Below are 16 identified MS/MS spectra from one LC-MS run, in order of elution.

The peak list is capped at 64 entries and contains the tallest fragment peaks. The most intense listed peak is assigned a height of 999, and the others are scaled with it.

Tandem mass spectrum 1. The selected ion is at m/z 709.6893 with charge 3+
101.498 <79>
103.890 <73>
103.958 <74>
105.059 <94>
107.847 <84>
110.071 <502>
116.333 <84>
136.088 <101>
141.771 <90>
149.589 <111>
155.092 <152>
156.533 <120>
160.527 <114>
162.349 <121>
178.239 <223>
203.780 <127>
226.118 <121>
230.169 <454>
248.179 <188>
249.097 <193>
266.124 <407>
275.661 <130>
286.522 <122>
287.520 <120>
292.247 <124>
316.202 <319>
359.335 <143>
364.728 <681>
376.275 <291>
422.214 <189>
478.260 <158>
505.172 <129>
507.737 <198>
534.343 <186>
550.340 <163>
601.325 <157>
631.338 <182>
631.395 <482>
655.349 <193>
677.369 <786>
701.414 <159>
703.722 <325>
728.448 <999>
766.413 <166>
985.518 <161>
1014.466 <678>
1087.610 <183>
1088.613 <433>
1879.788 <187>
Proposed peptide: (+229.16)-HSQTTDDPQC(+57.02)PPGTK(+229.16)
How sure: strong, 90%
Modified residues: a TMT 6/10/11-plex tag on the N-terminus, carbamidomethylation on C10 and a TMT 6/10/11-plex tag on K15 | Measured neutral mass: 2126.046 Da | Order taken from the database: H1-D7, P8-C10, G13-T14
Interpreted peaks: 728.448 is y5; 364.728 is y5(2+); 1014.466 is b7; 110.071 is imm H; 631.395 is y4; 230.169 is tag ion; 316.202 is y4(2+); 376.275 is y1; 507.737 is b7(2+); 534.343 is y3

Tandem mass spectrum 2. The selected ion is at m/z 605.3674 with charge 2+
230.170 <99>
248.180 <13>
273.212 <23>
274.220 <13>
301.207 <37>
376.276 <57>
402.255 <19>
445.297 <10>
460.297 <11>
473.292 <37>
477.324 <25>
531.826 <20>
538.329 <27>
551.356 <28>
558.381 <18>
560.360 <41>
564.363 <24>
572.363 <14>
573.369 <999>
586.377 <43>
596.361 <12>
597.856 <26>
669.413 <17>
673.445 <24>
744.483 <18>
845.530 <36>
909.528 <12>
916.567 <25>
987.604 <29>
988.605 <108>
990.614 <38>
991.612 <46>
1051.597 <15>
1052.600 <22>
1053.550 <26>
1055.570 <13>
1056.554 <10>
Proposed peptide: (+229.16)-ATALM(+15.99)TK(+229.16)
How sure: strong, 90%
Modified residues: a TMT 6/10/11-plex tag on the N-terminus, oxidation on M5 and a TMT 6/10/11-plex tag on K7 | Measured neutral mass: 1208.720 Da | Order taken from the database: none
Interpreted peaks: 573.369 is precursor-CH4SO(2+); 230.170 is tag ion; 376.276 is y1; 586.377 is b4; 560.360 is y3-CH4SO; 473.292 is b3; 301.207 is b1; 845.530 is y6-CH4SO; 477.324 is y2; 673.445 is y4-CH4SO; 273.212 is a1; 402.255 is b2; 744.483 is y5-CH4SO; 558.381 is a4; 669.413 is b5-CH4SO; 596.361 is precursor-H2O(2+); 909.528 is y6; 460.297 is y2-NH3; 445.297 is a3

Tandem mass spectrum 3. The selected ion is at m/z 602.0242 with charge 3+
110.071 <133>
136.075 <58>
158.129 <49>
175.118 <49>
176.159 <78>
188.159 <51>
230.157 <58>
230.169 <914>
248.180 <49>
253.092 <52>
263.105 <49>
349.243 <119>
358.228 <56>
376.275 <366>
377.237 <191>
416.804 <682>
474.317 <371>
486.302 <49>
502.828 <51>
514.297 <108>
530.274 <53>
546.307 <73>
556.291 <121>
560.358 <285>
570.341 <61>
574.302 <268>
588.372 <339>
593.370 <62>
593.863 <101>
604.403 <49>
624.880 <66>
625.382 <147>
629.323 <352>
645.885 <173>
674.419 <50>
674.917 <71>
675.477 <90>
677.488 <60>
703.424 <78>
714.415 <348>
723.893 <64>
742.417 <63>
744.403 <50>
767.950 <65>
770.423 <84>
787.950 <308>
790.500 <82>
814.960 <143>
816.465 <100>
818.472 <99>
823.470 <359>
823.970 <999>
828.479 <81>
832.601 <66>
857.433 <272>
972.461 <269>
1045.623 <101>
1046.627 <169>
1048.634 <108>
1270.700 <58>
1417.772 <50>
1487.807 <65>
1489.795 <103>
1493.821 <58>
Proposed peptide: (+229.16)-FHDIDDVK(+229.16)K(+229.16)
How sure: very strong, 99%
Modified residues: a TMT 6/10/11-plex tag on the N-terminus, a TMT 6/10/11-plex tag on K8 and a TMT 6/10/11-plex tag on K9 | Measured neutral mass: 1803.051 Da | Order taken from the database: I4-D5, V7-K8
Interpreted peaks: 230.169 is tag ion; 416.804 is y3(2+); 474.317 is y4(2+); 376.275 is y1; 629.323 is b3; 714.415 is y8(2+); 588.372 is y6(2+); 857.433 is b5; 972.461 is b6; 377.237 is b1; 645.885 is y7(2+); 110.071 is imm H; 349.243 is a1; 514.297 is b2; 1045.623 is y5-NH3; 832.601 is y3; 486.302 is a2

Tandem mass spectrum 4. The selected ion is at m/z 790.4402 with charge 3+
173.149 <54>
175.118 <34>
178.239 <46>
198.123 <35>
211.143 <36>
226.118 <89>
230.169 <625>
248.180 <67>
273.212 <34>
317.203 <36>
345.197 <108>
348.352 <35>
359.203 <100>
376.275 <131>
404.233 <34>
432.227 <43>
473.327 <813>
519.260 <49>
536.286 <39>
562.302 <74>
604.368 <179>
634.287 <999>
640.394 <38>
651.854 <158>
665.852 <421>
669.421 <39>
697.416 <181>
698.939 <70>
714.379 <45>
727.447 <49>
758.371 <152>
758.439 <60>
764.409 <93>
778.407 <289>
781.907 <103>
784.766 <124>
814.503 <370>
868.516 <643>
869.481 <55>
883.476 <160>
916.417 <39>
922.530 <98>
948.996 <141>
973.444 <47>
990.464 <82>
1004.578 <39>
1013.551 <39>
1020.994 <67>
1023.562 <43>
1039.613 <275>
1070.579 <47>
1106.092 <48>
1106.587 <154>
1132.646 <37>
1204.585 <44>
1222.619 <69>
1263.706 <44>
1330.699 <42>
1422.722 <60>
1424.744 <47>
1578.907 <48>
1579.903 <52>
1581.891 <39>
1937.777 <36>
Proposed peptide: (+229.16)-DSSDPGQGK(+229.16)PQPLMPK(+229.16)
How sure: very strong, 99%
Modified residues: a TMT 6/10/11-plex tag on the N-terminus, a TMT 6/10/11-plex tag on K9 and a TMT 6/10/11-plex tag on K16 | Measured neutral mass: 2368.299 Da | Order taken from the database: P5-Q7, P12-L13
Interpreted peaks: 634.287 is b4; 473.327 is y2; 868.516 is y12(2+); 230.169 is tag ion; 665.852 is b9(2+); 814.503 is y5; 778.407 is b11(2+); 1039.613 is y7; 697.416 is internal-PGQGK(+229.16); 604.368 is y3; 883.476 is b13(2+); 948.996 is b14(2+); 376.275 is y1; 784.766 is precursor-NH3(3+); 345.197 is b1; 226.118 is internal-PQ; 698.939 is y8(2+); 727.447 is y9(2+); 519.260 is b3; 973.444 is b8; 714.379 is b10(2+); 432.227 is b2; 1330.699 is b9; 916.417 is b7; 640.394 is internal-QGK(+229.16)P; 317.203 is a1; 211.143 is internal-PL; 198.123 is internal-PQ-CO; 404.233 is a2

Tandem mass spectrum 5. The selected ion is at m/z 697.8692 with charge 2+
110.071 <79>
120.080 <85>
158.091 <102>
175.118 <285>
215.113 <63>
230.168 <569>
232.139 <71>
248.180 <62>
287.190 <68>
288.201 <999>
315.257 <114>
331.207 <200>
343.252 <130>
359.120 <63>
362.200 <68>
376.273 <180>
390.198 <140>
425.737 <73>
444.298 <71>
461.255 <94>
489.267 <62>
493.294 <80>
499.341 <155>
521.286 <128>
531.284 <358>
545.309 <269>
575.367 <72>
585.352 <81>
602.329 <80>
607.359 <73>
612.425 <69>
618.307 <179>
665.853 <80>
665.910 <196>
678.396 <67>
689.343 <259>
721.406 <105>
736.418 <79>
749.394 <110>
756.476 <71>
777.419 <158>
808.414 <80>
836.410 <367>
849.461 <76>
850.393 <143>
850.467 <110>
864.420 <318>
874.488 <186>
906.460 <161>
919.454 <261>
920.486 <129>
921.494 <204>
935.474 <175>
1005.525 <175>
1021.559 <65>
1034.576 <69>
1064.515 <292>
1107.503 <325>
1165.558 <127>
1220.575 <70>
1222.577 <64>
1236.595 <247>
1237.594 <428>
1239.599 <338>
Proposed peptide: (+229.16)-C(+57.02)VEAFVEVGR
How sure: very strong, 99%
Modified residues: a TMT 6/10/11-plex tag on the N-terminus and carbamidomethylation on C1 | Measured neutral mass: 1393.724 Da | Order taken from the database: none
Interpreted peaks: 230.168 is tag ion; 836.410 is b5; 1064.515 is b7; 175.118 is y1; 689.343 is b4; 331.207 is y3; 618.307 is b3; 935.474 is b6; 1005.525 is y9; 906.460 is y8; 777.419 is y7; 390.198 is b1; 158.091 is y1-NH3; 120.080 is imm F; 808.414 is a5; 232.139 is y2; 362.200 is a1; 215.113 is y2-NH3; 489.267 is b2

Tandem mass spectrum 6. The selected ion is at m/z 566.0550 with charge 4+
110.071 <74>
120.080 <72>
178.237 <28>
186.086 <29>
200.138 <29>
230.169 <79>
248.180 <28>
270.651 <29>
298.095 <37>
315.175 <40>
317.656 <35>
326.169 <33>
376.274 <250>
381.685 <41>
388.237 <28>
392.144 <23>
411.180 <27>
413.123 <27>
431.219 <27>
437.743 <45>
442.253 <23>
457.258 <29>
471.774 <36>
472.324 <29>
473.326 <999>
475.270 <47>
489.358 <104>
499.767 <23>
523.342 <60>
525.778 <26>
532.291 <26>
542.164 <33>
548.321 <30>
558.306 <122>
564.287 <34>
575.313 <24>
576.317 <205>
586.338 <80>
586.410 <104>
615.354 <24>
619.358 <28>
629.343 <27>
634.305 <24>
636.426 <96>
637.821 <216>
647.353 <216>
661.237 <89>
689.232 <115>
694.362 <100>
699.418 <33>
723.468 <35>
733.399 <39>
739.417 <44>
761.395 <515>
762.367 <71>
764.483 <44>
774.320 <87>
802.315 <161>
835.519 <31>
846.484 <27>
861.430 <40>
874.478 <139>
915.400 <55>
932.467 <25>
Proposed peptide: (+229.16)-ASSTANLIFEDC(+57.02)HIPK(+229.16)
How sure: very strong, 99%
Modified residues: a TMT 6/10/11-plex tag on the N-terminus, carbamidomethylation on C12 and a TMT 6/10/11-plex tag on K16 | Measured neutral mass: 2260.191 Da | Order taken from the database: A1-S2
Interpreted peaks: 473.326 is y2; 761.395 is b6; 376.274 is y1; 637.821 is y8(2+); 647.353 is b5; 576.317 is b4; 874.478 is b7; 558.306 is b4-H2O; 586.410 is y3; 694.362 is y9(2+); 230.169 is tag ion; 110.071 is imm H; 120.080 is imm F; 475.270 is b3; 733.399 is a6; 298.095 is internal-C(+57.02)H; 723.468 is y4; 564.287 is y7(2+); 542.164 is internal-EDC(+57.02)H; 548.321 is a4; 186.086 is internal-AN; 457.258 is b3-H2O; 619.358 is a5; 388.237 is b2; 413.123 is internal-DC(+57.02)H; 629.343 is b5-H2O; 846.484 is a7; 411.180 is internal-C(+57.02)HI; 392.144 is internal-FED; 442.253 is y5(2+); 499.767 is y6(2+)

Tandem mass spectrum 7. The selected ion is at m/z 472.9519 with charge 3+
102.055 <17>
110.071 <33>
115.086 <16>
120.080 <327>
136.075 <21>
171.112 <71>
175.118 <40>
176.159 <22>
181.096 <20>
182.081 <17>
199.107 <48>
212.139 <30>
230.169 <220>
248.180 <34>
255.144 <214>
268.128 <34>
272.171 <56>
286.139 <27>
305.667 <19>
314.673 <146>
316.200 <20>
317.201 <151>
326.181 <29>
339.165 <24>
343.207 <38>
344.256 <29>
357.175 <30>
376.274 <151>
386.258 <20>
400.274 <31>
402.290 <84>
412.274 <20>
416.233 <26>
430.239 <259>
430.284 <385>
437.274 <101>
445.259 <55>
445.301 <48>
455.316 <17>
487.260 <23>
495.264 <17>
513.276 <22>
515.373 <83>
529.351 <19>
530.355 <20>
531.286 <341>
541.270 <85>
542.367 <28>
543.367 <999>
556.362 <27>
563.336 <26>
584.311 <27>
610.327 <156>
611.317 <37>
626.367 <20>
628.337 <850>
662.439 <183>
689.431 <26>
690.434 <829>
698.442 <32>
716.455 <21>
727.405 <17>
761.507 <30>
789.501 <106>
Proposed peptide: (+229.16)-SILFVPTSAPR
How sure: very strong, 99%
Modified residues: a TMT 6/10/11-plex tag on the N-terminus | Measured neutral mass: 1415.834 Da | Order taken from the database: none
Interpreted peaks: 543.367 is b3; 628.337 is y6; 690.434 is b4; 430.284 is b2; 531.286 is y5; 120.080 is imm F; 430.239 is y4; 230.169 is tag ion; 255.144 is y2-NH3; 662.439 is a4; 610.327 is y6-H2O; 317.201 is b1; 314.673 is y6(2+); 789.501 is b5; 402.290 is a2; 515.373 is a3; 171.112 is internal-PT-CO; 272.171 is y2; 199.107 is internal-PT; 175.118 is y1; 343.207 is y3; 611.317 is y6-NH3; 268.128 is internal-PTS-H2O; 357.175 is internal-PTSA; 761.507 is a5; 326.181 is y3-NH3; 286.139 is internal-PTS; 513.276 is y5-H2O; 412.274 is b2-H2O; 181.096 is internal-PT-H2O; 305.667 is y6-H2O(2+); 727.405 is y7

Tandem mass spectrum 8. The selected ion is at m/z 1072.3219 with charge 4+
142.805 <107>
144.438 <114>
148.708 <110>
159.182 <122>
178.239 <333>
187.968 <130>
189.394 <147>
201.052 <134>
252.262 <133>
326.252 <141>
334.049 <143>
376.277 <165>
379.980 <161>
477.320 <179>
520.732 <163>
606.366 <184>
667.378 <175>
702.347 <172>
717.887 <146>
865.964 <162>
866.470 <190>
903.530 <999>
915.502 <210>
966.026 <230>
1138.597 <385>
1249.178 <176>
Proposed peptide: (+229.16)-DLEDLGGM(+15.99)K(+229.16)PTVVTSSGNPSEPLLSQQQPSLETK(+229.16)
How sure: strong, 90%
Modified residues: a TMT 6/10/11-plex tag on the N-terminus, oxidation on M8, a TMT 6/10/11-plex tag on K9 and a TMT 6/10/11-plex tag on K34 | Measured neutral mass: 4285.258 Da | Order taken from the database: D1-D4, L5-V12, S15-N18, P19-Q28, P29-L31
Interpreted peaks: 903.530 is y6; 1138.597 is b18(2+); 966.026 is b14(2+); 915.502 is b13(2+); 866.470 is b12(2+)+i; 606.366 is y3; 477.320 is y2; 667.378 is internal-PLLSQQ; 702.347 is b4; 376.277 is y1; 865.964 is b12(2+)

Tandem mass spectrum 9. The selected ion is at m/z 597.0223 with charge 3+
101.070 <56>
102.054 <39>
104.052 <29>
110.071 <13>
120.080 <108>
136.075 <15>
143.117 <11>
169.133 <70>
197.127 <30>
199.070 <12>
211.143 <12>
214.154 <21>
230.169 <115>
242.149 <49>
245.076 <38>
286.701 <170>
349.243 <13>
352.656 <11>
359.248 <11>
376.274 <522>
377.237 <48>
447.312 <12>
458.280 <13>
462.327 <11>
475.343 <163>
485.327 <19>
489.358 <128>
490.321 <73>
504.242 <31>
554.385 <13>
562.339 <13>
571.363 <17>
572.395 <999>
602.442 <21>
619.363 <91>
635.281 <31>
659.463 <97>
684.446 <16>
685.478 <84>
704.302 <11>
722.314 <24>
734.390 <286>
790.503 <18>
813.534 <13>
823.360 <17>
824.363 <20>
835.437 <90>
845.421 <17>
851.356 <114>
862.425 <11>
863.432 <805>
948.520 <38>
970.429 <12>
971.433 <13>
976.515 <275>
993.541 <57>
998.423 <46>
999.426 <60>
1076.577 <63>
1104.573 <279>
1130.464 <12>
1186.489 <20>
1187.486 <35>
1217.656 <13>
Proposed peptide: (+229.16)-FIEDELQIPVK(+229.16)
How sure: very strong, 99%
Modified residues: a TMT 6/10/11-plex tag on the N-terminus and a TMT 6/10/11-plex tag on K11 | Measured neutral mass: 1788.045 Da | Order taken from the database: none
Interpreted peaks: 572.395 is y3; 863.432 is b5; 376.274 is y1; 734.390 is b4; 1104.573 is b7; 976.515 is b6; 286.701 is y3(2+); 475.343 is y2; 230.169 is tag ion; 120.080 is imm F; 619.363 is b3; 835.437 is a5; 685.478 is y4; 490.321 is b2; 169.133 is internal-PV-CO; 1076.577 is a7; 101.070 is imm Q; 242.149 is internal-LQ; 377.237 is b1; 102.054 is imm E; 245.076 is internal-ED; 948.520 is a6; 197.127 is internal-PV; 214.154 is internal-LQ-CO; 845.421 is b5-H2O; 813.534 is y5; 554.385 is y3-H2O; 1217.656 is b8; 349.243 is a1; 211.143 is internal-IP; 462.327 is a2; 359.248 is y1-NH3

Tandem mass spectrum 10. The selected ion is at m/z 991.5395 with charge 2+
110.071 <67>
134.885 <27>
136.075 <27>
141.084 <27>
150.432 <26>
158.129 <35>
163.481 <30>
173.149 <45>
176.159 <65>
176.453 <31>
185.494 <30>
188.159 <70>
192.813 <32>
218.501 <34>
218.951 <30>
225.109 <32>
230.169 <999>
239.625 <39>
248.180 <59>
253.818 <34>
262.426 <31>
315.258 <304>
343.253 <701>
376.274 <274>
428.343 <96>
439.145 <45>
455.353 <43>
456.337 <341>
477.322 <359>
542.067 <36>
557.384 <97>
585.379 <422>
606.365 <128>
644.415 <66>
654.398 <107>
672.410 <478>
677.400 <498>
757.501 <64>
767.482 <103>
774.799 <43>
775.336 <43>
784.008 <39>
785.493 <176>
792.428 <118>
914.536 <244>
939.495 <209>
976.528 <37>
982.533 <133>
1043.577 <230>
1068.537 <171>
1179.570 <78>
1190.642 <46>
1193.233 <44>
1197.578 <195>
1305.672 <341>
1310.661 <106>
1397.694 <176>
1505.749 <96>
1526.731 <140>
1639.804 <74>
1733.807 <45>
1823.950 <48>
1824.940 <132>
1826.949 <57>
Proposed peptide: (+229.16)-LIESIEEFDAETK(+229.16)
How sure: very strong, 99%
Modified residues: a TMT 6/10/11-plex tag on the N-terminus and a TMT 6/10/11-plex tag on K13 | Measured neutral mass: 1981.064 Da | Order taken from the database: none
Interpreted peaks: 230.169 is tag ion; 343.253 is b1; 677.400 is y4; 672.410 is b4; 585.379 is b3; 477.322 is y2; 456.337 is b2; 1305.672 is b9; 315.258 is a1; 376.274 is y1; 914.536 is b6; 1043.577 is b7; 939.495 is y6; 1197.578 is y8; 1397.694 is y10; 785.493 is b5; 1068.537 is y7; 1526.731 is y11; 982.533 is precursor-H2O(2+); 606.365 is y3; 792.428 is y5; 654.398 is b4-H2O; 1310.661 is y9; 767.482 is b5-H2O; 557.384 is a3; 1505.749 is b11; 428.343 is a2; 1179.570 is y8-H2O; 644.415 is a4; 757.501 is a5; 1190.642 is b8

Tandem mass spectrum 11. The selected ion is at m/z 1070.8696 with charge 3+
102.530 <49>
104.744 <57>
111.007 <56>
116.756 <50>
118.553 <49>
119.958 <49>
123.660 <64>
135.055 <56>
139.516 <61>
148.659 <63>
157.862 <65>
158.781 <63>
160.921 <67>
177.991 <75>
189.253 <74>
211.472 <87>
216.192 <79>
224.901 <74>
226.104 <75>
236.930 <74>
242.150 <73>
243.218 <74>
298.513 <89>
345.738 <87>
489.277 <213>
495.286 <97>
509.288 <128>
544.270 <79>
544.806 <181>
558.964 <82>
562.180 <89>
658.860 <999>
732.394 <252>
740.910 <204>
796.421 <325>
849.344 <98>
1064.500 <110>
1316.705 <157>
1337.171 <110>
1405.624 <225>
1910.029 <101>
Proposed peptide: (+229.16)-IRENFQALDFQLTPEDMESLDSLNR
How sure: strong, 90%
Modified residues: a TMT 6/10/11-plex tag on the N-terminus | Measured neutral mass: 3209.587 Da | Order taken from the database: I1-Q6, L8-D9, L12-T13, P14-D16, M17-D21, S22-R25
Interpreted peaks: 658.860 is b9(2+); 796.421 is b11(2+); 732.394 is b10(2+); 1405.624 is y12; 489.277 is y4; 544.806 is b7(2+); 1316.705 is b9; 509.288 is b6(2+); 1064.500 is y9; 242.150 is internal-QL

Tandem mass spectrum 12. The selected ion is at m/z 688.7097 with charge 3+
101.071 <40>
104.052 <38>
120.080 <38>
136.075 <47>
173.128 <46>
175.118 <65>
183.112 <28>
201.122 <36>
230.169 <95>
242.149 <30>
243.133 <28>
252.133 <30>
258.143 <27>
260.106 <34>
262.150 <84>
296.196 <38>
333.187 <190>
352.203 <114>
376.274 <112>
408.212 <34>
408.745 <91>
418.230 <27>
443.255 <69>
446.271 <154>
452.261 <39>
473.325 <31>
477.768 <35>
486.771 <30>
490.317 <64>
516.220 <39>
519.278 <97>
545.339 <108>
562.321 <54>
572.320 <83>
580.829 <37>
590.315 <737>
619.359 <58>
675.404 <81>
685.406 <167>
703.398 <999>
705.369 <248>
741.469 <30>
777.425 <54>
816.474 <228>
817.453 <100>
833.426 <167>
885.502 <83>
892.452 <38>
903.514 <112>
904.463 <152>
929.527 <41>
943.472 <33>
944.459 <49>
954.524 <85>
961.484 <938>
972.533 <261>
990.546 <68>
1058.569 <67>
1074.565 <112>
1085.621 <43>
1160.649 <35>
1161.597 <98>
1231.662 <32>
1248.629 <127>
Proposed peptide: (+229.16)-GMTALLSSLGAQC(+57.02)VIASR
How sure: very strong, 99%
Modified residues: a TMT 6/10/11-plex tag on the N-terminus and carbamidomethylation on C13 | Measured neutral mass: 2063.107 Da | Order taken from the database: G1-M2
Interpreted peaks: 703.398 is b5; 961.484 is y9; 590.315 is b4; 972.533 is b8-H2O; 705.369 is y6; 816.474 is b6; 333.187 is y3; 833.426 is y7; 446.271 is y4; 904.463 is y8; 1248.629 is y12; 903.514 is b7; 1074.565 is y10; 545.339 is y5; 1161.597 is y11; 519.278 is b3; 230.169 is tag ion; 262.150 is y2; 885.502 is b7-H2O; 675.404 is a5; 990.546 is b8; 175.118 is y1; 562.321 is a4; 944.459 is y9-NH3; 173.128 is internal-LS-CO; 1085.621 is b9-H2O; 101.071 is imm Q; 104.052 is imm M; 201.122 is internal-LS; 1160.649 is b10; 408.212 is y7-H2O(2+); 260.106 is internal-C(+57.02)V; 943.472 is y9-H2O; 242.149 is internal-LGA; 183.112 is internal-LS-H2O; 418.230 is b2; 258.143 is internal-SLG

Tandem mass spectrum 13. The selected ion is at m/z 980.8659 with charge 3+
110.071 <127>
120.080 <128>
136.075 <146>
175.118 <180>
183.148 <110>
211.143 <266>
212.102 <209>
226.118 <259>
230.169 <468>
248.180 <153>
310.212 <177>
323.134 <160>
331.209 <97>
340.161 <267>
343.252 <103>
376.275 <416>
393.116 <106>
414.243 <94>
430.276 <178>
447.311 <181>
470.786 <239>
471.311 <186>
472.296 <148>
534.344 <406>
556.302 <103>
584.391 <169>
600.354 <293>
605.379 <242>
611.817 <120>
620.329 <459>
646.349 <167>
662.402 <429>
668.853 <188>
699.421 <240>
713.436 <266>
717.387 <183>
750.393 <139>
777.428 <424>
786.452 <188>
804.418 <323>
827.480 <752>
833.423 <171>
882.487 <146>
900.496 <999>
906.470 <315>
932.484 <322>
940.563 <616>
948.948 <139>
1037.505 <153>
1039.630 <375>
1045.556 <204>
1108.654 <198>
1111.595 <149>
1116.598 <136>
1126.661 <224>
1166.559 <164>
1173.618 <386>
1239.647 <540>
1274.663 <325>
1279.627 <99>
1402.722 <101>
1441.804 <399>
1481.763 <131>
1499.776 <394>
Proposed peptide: (+229.16)-LEQLNLVSLSDPQTGALQSASEVGVR
How sure: very strong, 99%
Modified residues: a TMT 6/10/11-plex tag on the N-terminus | Measured neutral mass: 2939.576 Da | Order taken from the database: L9-D11, S21-E22, G24-V25
Interpreted peaks: 827.480 is b5; 940.563 is b6; 230.169 is tag ion; 1441.804 is b11; 1499.776 is y15; 1173.618 is y12; 1039.630 is b7; 1274.663 is y13; 804.418 is y8; 932.484 is y9; 600.354 is b3; 713.436 is b4; 226.118 is internal-PQ; 1126.661 is b8; 1045.556 is y10; 1108.654 is b8-H2O; 717.387 is y7; 175.118 is y1; 430.276 is y4; 646.349 is y6; 472.296 is b2; 750.393 is y15(2+); 1116.598 is y11; 1481.763 is y15-H2O; 343.252 is b1; 1402.722 is y14; 331.209 is y3

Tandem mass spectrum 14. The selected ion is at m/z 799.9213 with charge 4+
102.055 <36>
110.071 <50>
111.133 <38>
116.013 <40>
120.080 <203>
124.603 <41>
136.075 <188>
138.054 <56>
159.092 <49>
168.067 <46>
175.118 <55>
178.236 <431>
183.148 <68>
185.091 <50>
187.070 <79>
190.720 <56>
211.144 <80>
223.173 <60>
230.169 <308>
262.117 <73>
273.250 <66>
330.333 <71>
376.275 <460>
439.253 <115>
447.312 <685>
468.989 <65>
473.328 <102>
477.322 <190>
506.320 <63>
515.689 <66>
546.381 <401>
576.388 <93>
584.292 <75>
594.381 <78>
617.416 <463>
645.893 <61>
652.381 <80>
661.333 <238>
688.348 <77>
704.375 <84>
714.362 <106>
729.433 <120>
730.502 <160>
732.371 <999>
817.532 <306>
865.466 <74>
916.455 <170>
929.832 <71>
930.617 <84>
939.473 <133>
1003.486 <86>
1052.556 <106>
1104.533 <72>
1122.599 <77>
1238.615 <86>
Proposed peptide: (+229.16)-QDSTAPSSTSSSSDPILDFNISLAVAK(+229.16)
How sure: strong, 90%
Modified residues: a TMT 6/10/11-plex tag on the N-terminus and a TMT 6/10/11-plex tag on K27 | Measured neutral mass: 3195.656 Da | Order taken from the database: Q1-T4, P6-S7, S10-N20
Interpreted peaks: 732.371 is b5; 447.312 is y2; 617.416 is y4; 376.275 is y1; 546.381 is y3; 230.169 is tag ion; 817.532 is y6; 661.333 is b4; 120.080 is imm F; 916.455 is b7; 730.502 is y5; 439.253 is internal-DPIL; 714.362 is b5-H2O; 1003.486 is b8; 704.375 is a5; 930.617 is y7; 211.144 is internal-PI; 262.117 is internal-FN; 1104.533 is b9; 183.148 is internal-PI-CO; 185.091 is internal-PS

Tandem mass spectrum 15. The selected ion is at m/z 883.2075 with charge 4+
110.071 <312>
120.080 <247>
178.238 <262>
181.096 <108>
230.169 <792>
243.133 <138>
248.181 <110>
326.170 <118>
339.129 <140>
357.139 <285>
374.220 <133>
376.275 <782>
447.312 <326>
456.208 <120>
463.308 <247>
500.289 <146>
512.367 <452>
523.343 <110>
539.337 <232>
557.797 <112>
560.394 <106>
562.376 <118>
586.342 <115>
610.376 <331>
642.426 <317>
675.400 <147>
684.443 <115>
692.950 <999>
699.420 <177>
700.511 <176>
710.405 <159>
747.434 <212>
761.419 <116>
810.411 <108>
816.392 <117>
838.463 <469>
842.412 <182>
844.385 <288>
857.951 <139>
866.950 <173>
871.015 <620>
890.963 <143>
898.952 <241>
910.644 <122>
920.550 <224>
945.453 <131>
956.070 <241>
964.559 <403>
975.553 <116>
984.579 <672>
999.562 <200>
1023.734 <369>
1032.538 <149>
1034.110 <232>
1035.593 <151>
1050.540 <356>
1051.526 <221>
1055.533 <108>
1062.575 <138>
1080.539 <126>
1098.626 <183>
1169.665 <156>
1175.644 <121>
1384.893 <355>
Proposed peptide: (+229.16)-VADALTQAVAHM(+15.99)DDLPTAMSALSDLHAYK(+229.16)
How sure: strong, 95%
Modified residues: a TMT 6/10/11-plex tag on the N-terminus, oxidation on M12 and a TMT 6/10/11-plex tag on K29 | Measured neutral mass: 3528.801 Da | Order taken from the database: V1-A4, T6-A8, H11-D14, P16-L22, D24-L25
Interpreted peaks: 230.169 is tag ion; 376.275 is y1; 610.376 is y3; 110.071 is imm H; 898.952 is b15(2+); 539.337 is y2; 747.434 is y4; 999.562 is b8; 1098.626 is b9; 842.412 is b14(2+); 699.420 is b5; 1169.665 is b10; 1062.575 is y7; 374.220 is y4(2+); 326.170 is internal-DLP; 975.553 is y6; 586.342 is b4; 810.411 is y13-NH3(2+)

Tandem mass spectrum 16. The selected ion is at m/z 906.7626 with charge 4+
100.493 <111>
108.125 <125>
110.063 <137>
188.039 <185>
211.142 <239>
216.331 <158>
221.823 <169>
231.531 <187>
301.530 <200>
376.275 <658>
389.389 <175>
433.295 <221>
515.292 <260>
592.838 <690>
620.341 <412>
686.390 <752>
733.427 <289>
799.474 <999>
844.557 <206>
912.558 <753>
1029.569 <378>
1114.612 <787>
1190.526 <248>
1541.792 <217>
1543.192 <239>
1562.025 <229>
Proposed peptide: (+229.16)-IIDDLLTNGVIPIVTLYHFDLPQALEDK(+229.16)
How sure: strong, 90%
Modified residues: a TMT 6/10/11-plex tag on the N-terminus and a TMT 6/10/11-plex tag on K28 | Measured neutral mass: 3623.021 Da | Order taken from the database: I1-D4, T7-I11, P12-L21, P22-A24, E26-D27
Interpreted peaks: 799.474 is b5; 1114.612 is y17(2+); 912.558 is b6; 686.390 is b4; 376.275 is y1; 620.341 is y3; 1029.569 is y7; 733.427 is y4; 515.292 is y7(2+); 211.142 is internal-IP

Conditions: The sample was prepared from Felis catus. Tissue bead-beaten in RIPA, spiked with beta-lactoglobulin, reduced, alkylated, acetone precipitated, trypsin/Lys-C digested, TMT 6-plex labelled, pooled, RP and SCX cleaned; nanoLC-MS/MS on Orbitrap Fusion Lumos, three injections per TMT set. Conditions of this sample: material: kidney cortex. Digestion enzyme: trypsin. Instrument for these spectra: Orbitrap Fusion Lumos.